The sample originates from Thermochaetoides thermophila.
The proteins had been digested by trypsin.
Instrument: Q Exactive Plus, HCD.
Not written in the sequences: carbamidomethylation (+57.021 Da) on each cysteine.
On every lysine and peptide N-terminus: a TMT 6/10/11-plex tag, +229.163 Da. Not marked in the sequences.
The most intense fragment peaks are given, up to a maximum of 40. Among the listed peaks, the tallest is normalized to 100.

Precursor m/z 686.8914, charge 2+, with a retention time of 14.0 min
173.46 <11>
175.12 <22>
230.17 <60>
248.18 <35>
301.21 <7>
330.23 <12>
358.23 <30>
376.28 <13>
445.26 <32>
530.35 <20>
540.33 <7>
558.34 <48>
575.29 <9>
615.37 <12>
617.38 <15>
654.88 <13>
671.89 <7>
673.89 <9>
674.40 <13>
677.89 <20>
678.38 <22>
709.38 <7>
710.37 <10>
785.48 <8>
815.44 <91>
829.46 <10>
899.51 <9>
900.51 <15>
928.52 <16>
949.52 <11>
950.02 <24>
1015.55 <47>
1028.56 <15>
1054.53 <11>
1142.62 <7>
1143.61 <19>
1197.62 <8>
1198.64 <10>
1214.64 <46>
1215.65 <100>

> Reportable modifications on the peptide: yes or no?
Negative.

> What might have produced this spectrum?
QSIPSSAQLGR [near certain, 99%]

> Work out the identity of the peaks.
| m/z | ion |
|---|---|
| 175.12 | y1 |
| 815.44 | y8 |
| 928.52 | y9 |
| 1015.55 | y10 |
| 358.23 | b1 |
| 445.26 | b2 |
| 558.34 | b3 |
| 829.46 | b6 |
| 1028.56 | b8 |
| 540.33 | b3-H2O |
| 330.23 | a1 |
| 530.35 | a3 |
| 677.89 | prec-H2O^2 |
| 678.38 | prec-NH3^2 |
| 230.17 | tag ion |